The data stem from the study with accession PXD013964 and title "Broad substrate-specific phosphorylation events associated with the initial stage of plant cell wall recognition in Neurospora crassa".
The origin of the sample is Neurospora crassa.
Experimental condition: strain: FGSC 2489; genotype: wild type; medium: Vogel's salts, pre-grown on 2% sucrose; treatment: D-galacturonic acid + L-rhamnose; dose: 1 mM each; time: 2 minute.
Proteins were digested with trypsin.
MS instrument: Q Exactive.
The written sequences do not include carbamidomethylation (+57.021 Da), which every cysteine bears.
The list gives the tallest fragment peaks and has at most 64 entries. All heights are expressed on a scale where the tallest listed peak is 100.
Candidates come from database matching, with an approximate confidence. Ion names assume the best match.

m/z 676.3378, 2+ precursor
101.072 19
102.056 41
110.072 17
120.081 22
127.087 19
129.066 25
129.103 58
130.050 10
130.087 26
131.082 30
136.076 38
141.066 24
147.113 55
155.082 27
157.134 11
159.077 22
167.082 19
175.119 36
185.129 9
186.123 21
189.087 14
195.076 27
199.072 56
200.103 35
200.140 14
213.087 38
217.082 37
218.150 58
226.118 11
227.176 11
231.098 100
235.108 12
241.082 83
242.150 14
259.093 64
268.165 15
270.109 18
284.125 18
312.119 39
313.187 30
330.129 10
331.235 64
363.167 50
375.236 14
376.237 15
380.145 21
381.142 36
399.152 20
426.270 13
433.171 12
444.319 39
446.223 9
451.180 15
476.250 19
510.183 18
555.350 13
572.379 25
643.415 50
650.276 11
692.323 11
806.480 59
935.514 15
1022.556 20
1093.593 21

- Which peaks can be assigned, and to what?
  y1+ +K at 147.113, y2+ +A at 218.150, y3+ +L at 331.235, y4+ +I at 444.319, y5+ +Q at 572.379, y6+ +A at 643.415, y7+ +Y at 806.480, y8+ +E at 935.514, y9+ +S at 1022.556, y10+ +A at 1093.593, b2+ +EE at 259.093, b3+ +A at 330.129, y1-H2O+ at 129.103, y1-NH3+ at 130.087, y2-H2O+ at 200.140, y5-NH3+ at 555.350, b2-H2O+ at 241.082, b3-H2O+ at 312.119, b4-H2O+ at 399.152, a1+ at 102.056, a2+ at 231.098, internal AS-CO at 131.082, internal AS-H2O at 141.066, internal LA-CO at 157.134, internal AS at 159.077, internal LA at 185.129, internal SE-CO at 189.087, internal SE-H2O at 199.072, internal AQ at 200.103, internal SE at 217.082, internal IL at 227.176, internal YA at 235.108, internal QI at 242.150, internal AQI at 313.187, internal YAQ at 363.167, internal SEY at 380.145, internal AQIL at 426.270, internal ASEY at 451.180, internal YAQI at 476.250, Q immonium at 101.072, Y immonium at 136.076

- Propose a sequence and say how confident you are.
  EEASEYAQILAK (confidence 99%)

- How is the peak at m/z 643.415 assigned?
  m/z 643.415 corresponds to y6+, i.e. the last 6 residues (AQILAK), charge 1+.

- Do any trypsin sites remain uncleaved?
  No.